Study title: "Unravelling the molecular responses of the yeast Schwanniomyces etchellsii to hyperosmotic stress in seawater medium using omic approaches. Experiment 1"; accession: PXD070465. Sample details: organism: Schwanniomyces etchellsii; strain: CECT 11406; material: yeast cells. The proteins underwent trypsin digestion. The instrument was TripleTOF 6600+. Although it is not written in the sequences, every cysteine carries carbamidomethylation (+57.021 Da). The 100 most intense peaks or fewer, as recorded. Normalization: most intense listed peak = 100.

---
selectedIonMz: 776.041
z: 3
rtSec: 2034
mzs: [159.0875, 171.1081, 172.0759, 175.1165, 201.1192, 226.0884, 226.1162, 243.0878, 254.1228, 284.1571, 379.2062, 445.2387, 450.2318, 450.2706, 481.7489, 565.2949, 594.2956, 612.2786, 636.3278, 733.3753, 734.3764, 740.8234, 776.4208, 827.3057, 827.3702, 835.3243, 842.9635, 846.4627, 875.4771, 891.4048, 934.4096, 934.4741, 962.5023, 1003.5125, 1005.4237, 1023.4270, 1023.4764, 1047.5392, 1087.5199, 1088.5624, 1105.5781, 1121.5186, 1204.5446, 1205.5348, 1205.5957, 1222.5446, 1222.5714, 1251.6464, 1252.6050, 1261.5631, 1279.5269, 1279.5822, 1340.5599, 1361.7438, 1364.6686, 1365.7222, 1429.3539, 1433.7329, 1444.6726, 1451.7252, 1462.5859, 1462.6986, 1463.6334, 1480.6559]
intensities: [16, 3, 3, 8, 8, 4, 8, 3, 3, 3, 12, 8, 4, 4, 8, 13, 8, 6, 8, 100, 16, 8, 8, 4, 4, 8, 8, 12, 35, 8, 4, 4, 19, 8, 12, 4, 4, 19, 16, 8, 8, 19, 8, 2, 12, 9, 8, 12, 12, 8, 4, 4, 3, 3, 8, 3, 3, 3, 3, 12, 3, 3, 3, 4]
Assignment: SPVMNCYLGVTGNSLPAWGFR
P(correct): 99%
PTMs: only the fixed ones | Intensity explained: 50%
Marked peaks:
y6	733.3753
y9	1047.5392
b10	1121.5186
y6 M+1	734.3764
y10-17	1087.5199
y4	565.2949
y3	379.2062
y7	846.4627
b9-17	1005.4237
y11	1205.5957
y1	175.1165
y11-18^2	594.2956
y5	636.3278
b7-17	835.3243
b11-18	1204.5446
b11	1222.5714
b12-18	1261.5631
b12	1279.5822
b14	1480.6559
b3	284.1571
b14-17	1463.6334